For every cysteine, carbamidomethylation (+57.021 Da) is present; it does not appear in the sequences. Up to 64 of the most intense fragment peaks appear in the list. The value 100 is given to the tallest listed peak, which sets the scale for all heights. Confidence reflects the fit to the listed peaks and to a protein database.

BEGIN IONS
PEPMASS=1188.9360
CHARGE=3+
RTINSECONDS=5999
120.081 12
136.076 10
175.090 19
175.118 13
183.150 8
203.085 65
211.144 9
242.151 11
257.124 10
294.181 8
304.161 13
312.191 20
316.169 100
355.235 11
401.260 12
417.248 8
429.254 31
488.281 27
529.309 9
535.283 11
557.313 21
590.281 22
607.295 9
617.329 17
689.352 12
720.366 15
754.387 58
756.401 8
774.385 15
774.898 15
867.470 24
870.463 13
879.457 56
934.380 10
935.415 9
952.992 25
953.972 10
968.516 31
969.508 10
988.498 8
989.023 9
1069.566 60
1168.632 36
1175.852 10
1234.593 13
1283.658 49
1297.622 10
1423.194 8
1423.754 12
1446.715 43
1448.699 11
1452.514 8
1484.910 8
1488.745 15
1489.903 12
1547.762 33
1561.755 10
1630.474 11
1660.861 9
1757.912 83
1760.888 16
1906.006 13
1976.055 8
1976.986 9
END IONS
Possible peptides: {"MALLQYGSQNQQQVAFPLTYN[Deamidated]VTTIHEALER": "secure, 99%"}
Modifications: deamidation on N21
Molecular formula: C158H246N42O50S
Precursor mass error: +4.0 ppm
Matched intensity: 81%
Bonds covered: 23 of 30
Source protein: Collagen alpha-2(VI) chain (Col6a2, Q02788)
Organism: Mus musculus
Precursor neutral mass: 3563.786 Da
Residues the ladder does not order: M1-A2, G7-Q11, Q12-V14
Peaks accounted for: {"Imm-F": 120.081, "Imm-Y": 136.076, "a(2)": 175.090, "y(1)": 175.118, "int PL-CO": 183.150, "b(2)": 203.085, "int PL": 211.144, "int LQ": 242.151, "int QQ": 257.124, "int PLT-H2O": 294.181, "y(2)": 304.161, "int PLT": 312.191, "b(3)": 316.169, "int LLQ": 355.235, "a(4)": 401.260, "y(3)": 417.248, "b(4)": 429.254, "y(4)": 488.281, "y(9)++": 535.283, "b(5)": 557.313, "int PLTYN[Deamidated]": 590.281, "y(5)": 617.329, "int PLTYN[Deamidated]V": 689.352, "b(6)": 720.366, "y(6)": 754.387, "y(13)++": 774.385, "y(7)": 867.470, "y(15)-H2O++": 870.463, "y(15)++": 879.457, "y(16)++": 952.992, "y(8)": 968.516, "y(17)++": 988.498, "y(9)": 1069.566, "y(10)": 1168.632, "b(11)": 1234.593, "y(11)": 1283.658, "y(25)++": 1423.194, "y(12)": 1446.715, "y(13)": 1547.762, "y(14)": 1660.861, "y(15)": 1757.912}

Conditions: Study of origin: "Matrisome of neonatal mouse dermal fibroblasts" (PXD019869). Origin (species): Mus musculus. Digest: trypsin. Note that the instrument was LTQ Orbitrap Velos.